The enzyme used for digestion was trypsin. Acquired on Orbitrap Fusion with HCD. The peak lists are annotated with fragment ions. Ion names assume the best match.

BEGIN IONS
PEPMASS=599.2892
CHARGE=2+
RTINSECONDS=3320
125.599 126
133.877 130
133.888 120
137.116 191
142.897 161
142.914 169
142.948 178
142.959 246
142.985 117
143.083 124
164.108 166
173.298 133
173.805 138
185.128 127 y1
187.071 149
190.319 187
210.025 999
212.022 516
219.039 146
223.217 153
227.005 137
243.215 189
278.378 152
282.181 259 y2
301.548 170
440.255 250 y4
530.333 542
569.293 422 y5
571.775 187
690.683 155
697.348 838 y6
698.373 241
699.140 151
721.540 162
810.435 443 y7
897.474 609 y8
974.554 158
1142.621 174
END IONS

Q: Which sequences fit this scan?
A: GGGESLQEASPR[Label:13C(6)15N(4)] [firm]

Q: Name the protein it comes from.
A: Isoform 5 of RNA-binding protein 10 (RBM10, P98175-5), residues 21 to 32.

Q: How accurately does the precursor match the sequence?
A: The computed m/z is 599.2903; the error is therefore -1.9 ppm.

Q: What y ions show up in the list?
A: y1, y2, y4, y5, y6, y7 and y8.

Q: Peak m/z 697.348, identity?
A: For m/z 697.348, the assignment is y6: the last 6 residues (QEASPR), charge 1+.